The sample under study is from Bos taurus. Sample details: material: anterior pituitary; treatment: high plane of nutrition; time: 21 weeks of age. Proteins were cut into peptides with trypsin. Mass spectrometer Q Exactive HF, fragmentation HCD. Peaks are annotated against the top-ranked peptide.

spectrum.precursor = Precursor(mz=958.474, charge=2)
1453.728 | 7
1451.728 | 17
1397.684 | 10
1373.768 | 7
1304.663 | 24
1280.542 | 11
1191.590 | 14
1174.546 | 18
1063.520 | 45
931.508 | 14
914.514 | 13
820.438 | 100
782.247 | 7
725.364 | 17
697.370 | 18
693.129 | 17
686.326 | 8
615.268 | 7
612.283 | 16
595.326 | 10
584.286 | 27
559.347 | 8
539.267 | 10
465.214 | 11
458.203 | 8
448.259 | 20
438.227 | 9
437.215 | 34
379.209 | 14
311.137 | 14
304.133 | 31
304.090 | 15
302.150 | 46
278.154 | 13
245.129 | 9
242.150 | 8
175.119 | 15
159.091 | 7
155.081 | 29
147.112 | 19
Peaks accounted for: 147.112: y1, 155.081: b2, 242.150: int(IQ), 245.129: int(PF), 278.154: y2, 302.150: b3, 311.137: int(FY), 437.215: a4, 448.259: y4, 465.214: b4, 584.286: a5, 595.326: y5, 612.283: b5, 697.370: a6, 725.364: b6, 820.438: y7, 1063.520: y10, 1174.546: y11-NH3, 1191.590: y11, 1304.663: y12, 1451.728: y13
Suggested sequence: GPFYFIQGADPQFGLMK (prob. 0.99)
PTMs: none
Elemental formula: C92H130N20O23S
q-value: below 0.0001
Taxon: Bos taurus
Neutral mass: 1914.933 Da
Order not shown by the fragments: G1-P2, G8-D10, P11-Q12, G14-L15